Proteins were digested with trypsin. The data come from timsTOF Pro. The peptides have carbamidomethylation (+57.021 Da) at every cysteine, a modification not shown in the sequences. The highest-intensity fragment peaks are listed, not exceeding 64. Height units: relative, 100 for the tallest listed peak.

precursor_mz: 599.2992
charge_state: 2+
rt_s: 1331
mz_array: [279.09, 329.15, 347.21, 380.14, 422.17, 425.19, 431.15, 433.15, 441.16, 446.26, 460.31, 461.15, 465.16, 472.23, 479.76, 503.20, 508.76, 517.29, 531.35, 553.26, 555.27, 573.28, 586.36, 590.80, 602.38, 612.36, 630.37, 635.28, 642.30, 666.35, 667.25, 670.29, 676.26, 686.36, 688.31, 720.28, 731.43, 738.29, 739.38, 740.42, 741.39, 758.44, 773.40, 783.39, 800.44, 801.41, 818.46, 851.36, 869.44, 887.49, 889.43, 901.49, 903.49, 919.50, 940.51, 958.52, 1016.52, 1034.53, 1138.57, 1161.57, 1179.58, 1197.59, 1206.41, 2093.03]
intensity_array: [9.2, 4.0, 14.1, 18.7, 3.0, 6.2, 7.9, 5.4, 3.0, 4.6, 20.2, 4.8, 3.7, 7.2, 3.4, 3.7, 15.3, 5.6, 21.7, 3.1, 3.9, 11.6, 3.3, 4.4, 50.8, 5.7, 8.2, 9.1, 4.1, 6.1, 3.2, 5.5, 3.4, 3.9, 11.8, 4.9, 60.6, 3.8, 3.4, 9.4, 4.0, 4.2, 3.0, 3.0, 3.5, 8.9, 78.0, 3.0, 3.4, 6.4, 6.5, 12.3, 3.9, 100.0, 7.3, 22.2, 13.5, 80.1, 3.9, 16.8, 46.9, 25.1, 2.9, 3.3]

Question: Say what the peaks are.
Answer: 460.31 = y4, 531.35 = y5, 602.38 = y6, 731.43 = y7, 818.46 = y8, 919.50 = y9, 1034.53 = y10, 279.09 = b2, 380.14 = b3, 667.25 = b6, 738.29 = b7, 851.36 = b8, 800.44 = y8-H2O, 901.49 = y9-H2O, 1016.52 = y10-H2O, 508.76 = y10-H2O^2, 720.28 = b7-H2O, 590.80 = parent-NH3^2, 1197.59 = parent, 433.15 = int. DTSE

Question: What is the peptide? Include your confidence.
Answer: YDTSEAALLSK (prob. 99%)

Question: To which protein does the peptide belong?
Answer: Small ribosomal subunit protein uS5m (PDIGIT_LOCUS910, A0A9W4U3X3), residues 64 to 74.

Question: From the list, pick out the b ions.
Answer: b2, b3, b6, b7 and b8.